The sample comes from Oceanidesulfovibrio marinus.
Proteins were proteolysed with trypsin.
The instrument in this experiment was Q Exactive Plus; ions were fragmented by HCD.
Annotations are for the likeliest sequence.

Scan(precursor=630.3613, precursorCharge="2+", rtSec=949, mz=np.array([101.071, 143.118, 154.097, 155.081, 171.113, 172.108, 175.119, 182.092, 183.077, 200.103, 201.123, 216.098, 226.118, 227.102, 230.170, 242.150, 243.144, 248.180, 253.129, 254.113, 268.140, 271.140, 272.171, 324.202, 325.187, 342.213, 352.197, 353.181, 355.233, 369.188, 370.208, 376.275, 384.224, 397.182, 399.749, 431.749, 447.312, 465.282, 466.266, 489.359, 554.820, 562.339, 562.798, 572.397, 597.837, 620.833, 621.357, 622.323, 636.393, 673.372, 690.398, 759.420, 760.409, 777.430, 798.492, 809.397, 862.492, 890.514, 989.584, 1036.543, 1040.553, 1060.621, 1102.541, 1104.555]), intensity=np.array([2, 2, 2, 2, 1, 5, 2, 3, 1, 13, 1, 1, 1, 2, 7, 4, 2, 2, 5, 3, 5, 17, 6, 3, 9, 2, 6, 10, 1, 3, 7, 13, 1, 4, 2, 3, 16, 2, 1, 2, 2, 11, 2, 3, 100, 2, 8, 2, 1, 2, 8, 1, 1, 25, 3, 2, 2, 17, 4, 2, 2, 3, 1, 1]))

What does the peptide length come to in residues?
Its length is 10 residues.

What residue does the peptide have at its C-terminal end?
Lysine, K.

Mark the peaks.
376.275: y1 +K[TMT6plex], 447.312: y2 +A, 562.339: y3 +D, 690.398: y4 +Q, 777.430: y5 +S, 890.514: y6 +L, 989.584: y7 +V, 1060.621: y8 +A, 200.103: b2 +QA, 271.140: b3 +A, 370.208: b4 +V, 673.372: y4-NH3, 759.420: y5-H2O, 760.409: y5-NH3, 182.092: b2-H2O, 183.077: b2-NH3, 253.129: b3-H2O, 254.113: b3-NH3, 352.197: b4-H2O, 353.181: b4-NH3, 465.282: b5-H2O, 466.266: b5-NH3, 101.071: a1, 172.108: a2, 243.144: a3, 342.213: a4, 621.357: precursor-H2O^2, 143.118: AV-CO internal, 171.113: AV internal, 201.123: LS internal, 216.098: SQ internal, 242.150: AAV internal, 355.233: AAVL internal, 230.170: cleaved tag

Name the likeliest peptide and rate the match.
QAAVLSQDAK[TMT6plex] (prob. 0.99)